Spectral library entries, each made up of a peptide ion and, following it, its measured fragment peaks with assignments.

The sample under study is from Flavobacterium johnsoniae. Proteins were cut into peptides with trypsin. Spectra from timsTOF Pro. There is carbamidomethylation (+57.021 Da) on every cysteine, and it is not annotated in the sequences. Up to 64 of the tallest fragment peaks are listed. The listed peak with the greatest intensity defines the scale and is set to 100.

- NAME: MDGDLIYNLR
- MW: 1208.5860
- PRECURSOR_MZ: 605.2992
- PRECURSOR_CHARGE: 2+
|m/e|height|Ion|
|:---|:---|:---|
|271.177|5|y2-17|
|287.140|4||
|288.083|6|DGD internal|
|298.176|8||
|368.186|7||
|373.173|5||
|374.101|6||
|381.206|7||
|383.153|5||
|386.658|7||
|393.246|4||
|400.226|5||
|402.240|6||
|419.122|53|b4|
|419.242|5||
|442.751|10||
|451.746|5||
|466.187|5||
|472.221|7||
|486.198|9||
|488.185|6||
|501.227|5||
|504.207|17||
|505.273|9||
|506.220|9||
|507.308|6||
|508.375|5||
|516.181|6||
|524.347|6||
|532.208|19|b5|
|550.363|5||
|552.289|7||
|552.754|5||
|555.838|6||
|556.337|26||
|560.319|7||
|565.291|9||
|565.309|100|y4|
|607.356|5||
|617.301|9||
|650.242|5||
|655.352|5||
|678.392|94|y5|
|699.353|5||
|721.374|5||
|722.417|6||
|758.427|5||
|760.413|5||
|791.446|5||
|791.484|34||
|792.516|5||
|801.470|18||
|819.407|8||
|906.502|14|y7|
|914.548|7||
|931.544|6||
|940.556|5||
|963.529|56|y8|
|980.527|5||
|987.585|5||
|1014.605|5||
|1078.514|5||
|1078.551|26|y9|
|1211.722|32||
Estimated confidence: 99%